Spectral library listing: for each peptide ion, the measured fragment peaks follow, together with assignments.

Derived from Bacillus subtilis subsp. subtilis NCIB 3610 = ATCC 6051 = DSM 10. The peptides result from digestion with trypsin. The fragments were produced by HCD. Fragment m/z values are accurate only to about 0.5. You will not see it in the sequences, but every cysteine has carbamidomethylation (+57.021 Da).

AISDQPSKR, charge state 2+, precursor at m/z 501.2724
```text
201.19;2
203.04;3
216.15;1
220.13;3
227.16;1
244.22;2
254.10;1
256.28;2
260.24;1
272.19;5 <b3>
296.11;1
299.55;16
300.36;1
303.21;2 <y2>
308.25;3 <y5²⁺>
313.18;4
314.15;2
315.25;9
316.14;1
331.16;6
341.25;1
355.16;2
356.97;1
365.71;4 <y6²⁺>
369.17;2
384.16;1
387.23;4 <b4>
390.19;3 <y3>
391.41;1
400.28;3
400.91;4
402.13;4
403.22;1
404.15;3
405.12;1
409.42;56 <y7²⁺>
441.29;1
457.16;2
462.35;1
465.88;17 <y8²⁺>
469.21;2
470.28;4 <y4-NH3>
471.18;2
483.26;9
484.21;5
486.61;2
487.25;48 <y4>
488.23;12 <y4 isotope>
492.52;11 <parent-H2O²⁺>
515.29;3 <b5>
597.19;2
598.18;8
599.30;1
615.29;34 <y5>
616.30;6 <y5 isotope>
713.36;1
730.31;14 <y6>
731.25;6 <y6 isotope>
799.32;4
800.35;6 <y7-NH3>
816.50;1
817.37;100 <y7>
818.45;30 <y7 isotope>
930.35;2
```
Probability: 0.99

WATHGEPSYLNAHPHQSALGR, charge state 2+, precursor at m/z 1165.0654
```text
224.16;5
232.23;9 <y2>
239.15;6
296.16;4
306.22;3
324.08;10
345.21;6 <y3>
416.19;4 <y4>
417.16;3
425.24;9
450.22;4
451.04;3
468.24;11 <a4>
478.24;7 <b4-H2O>
496.21;15 <b4>
497.35;6 <b4 isotope>
503.27;13 <y5>
504.38;3 <y5 isotope>
525.24;4 <a5>
535.31;6 <b5-H2O>
537.17;3
553.18;13 <b5>
554.17;5 <b5 isotope>
631.16;10 <y6>
632.41;5
638.29;4
654.19;14 <a6>
655.16;5
664.16;7 <b6-H2O>
665.15;6
682.21;61 <b6>
683.18;25 <b6 isotope>
768.27;6 <y7>
824.79;16 <y15²⁺>
830.49;3
847.24;3
848.31;4
865.44;100 <y8>
866.45;54
867.42;7
909.08;4
917.90;19 <y17²⁺>
977.78;4
985.82;7
986.55;26
1002.41;17 <y9>
1003.33;13 <y9 isotope>
1028.09;5
1029.25;4
1037.05;35
1072.40;8 <y20²⁺>
1073.85;16
1087.50;5
1134.86;5
1135.90;6
1142.57;7 <b10>
1143.62;6 <b10 isotope>
1148.24;12
1156.97;63 <parent-NH3²⁺>
1167.34;14
1170.45;3
1187.59;7 <y11>
1188.54;12
1189.56;3
```
Probability: 0.99

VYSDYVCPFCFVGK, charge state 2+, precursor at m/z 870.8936
```text
201.22;15
204.08;35 <y2>
227.25;33
228.24;13
229.24;14
235.15;100 <a2>
236.11;22
244.04;20
251.15;18
263.15;42 <b2>
264.10;11
268.23;10
280.13;11
303.20;12 <y3>
308.18;11
340.03;12
341.06;14
348.11;16
350.21;11 <b3>
358.14;13
359.13;16
366.16;49
367.15;27
378.16;11
381.09;14
405.06;32
407.09;11
429.39;12
437.14;11 <a4>
447.08;12
448.16;13
450.13;15 <y4>
454.20;14
455.22;17
465.20;34 <b4>
466.27;12 <b4 isotope>
501.07;11
502.16;11
529.03;15
552.25;20
553.45;13
565.16;12
582.13;12
583.46;11
600.19;13 <a5>
610.32;32 <y5>
611.21;12 <y5 isotope>
628.16;17 <b5>
638.52;10
651.21;15
758.27;12
811.16;12
853.23;10
854.29;56 <y7>
855.39;45
998.40;13
1014.45;49 <y8>
1015.41;49
1016.43;18
1061.40;10
1062.41;10
1113.52;15 <y9 or b9-H2O>
1114.40;26
1177.45;15
```
Probability: 0.99

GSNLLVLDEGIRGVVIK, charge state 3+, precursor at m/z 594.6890
```text
211.20;11
213.20;12
215.10;12
216.01;10
217.03;10
228.15;9
231.04;8 <a3>
233.04;11
241.13;7 <b3-H2O>
243.11;7
256.01;14
259.13;24 <b3>
260.23;17
261.12;13
286.06;10
314.20;12
327.17;8
331.17;20
332.13;8
341.17;8
342.10;10
344.16;18
355.15;7 <b4-NH3>
360.18;7
371.11;7
372.16;14 <b4>
385.08;10
402.12;7
413.18;7
421.38;7 <y8²⁺>
437.53;9
440.18;17
441.01;8
450.17;9
457.15;10
458.25;15 <y4>
482.09;7
485.62;29
513.28;10
515.08;7
530.10;7
531.12;16
543.38;12 <y10²⁺>
563.45;11
567.05;8
576.21;7
577.13;25
586.04;12
588.98;18 <parent-H2O³⁺>
599.95;45 <y11²⁺>
607.21;9
649.54;100 <y12²⁺>
655.90;44
706.16;70 <y13²⁺>
762.43;15 <y14²⁺ or b15²⁺>
790.30;11
841.38;9
939.39;11
940.37;8
974.51;19
977.35;7
978.36;14
1151.54;9
1152.63;7
```
Probability: 0.99